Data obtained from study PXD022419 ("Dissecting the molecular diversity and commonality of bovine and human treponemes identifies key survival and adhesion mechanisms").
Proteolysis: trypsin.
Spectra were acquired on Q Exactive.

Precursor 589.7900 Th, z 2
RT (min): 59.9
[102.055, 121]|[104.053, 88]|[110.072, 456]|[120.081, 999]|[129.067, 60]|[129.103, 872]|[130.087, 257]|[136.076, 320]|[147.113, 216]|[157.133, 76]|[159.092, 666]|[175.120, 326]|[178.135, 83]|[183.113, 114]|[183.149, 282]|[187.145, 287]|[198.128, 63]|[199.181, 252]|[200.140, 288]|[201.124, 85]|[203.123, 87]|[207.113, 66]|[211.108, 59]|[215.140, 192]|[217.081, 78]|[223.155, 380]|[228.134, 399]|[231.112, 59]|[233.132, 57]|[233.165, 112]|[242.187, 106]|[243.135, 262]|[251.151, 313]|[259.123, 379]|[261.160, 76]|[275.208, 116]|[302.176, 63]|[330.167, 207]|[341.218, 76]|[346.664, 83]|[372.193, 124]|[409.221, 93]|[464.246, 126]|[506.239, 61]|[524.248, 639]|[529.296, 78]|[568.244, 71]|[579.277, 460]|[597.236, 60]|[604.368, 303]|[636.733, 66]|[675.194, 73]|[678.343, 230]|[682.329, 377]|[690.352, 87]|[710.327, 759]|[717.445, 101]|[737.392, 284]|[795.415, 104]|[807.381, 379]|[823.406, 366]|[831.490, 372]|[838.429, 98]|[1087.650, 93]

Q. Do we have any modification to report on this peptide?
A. Yes, this peptide carries cyclisation to pyroglutamate on the N-terminus.

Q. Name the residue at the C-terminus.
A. Arginine [R].

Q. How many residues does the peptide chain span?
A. Residue count: 10.

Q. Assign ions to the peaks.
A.
102.055 E immonium
120.081 F immonium
175.120 y1
231.112 a2
372.193 b3
464.246 y4
579.277 y5
678.343 y6
807.381 y7

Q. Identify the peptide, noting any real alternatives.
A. [Gln->pyro-Glu]-QFIEVDTTSR
Match confidence: very strong
Looks chimeric with: HIGTDWILNLSELKK (3+), giving y1 147.113, b2 251.151, y2 275.208, b4 409.221, b5 524.248, y5 604.368, b6 710.327, y7 831.490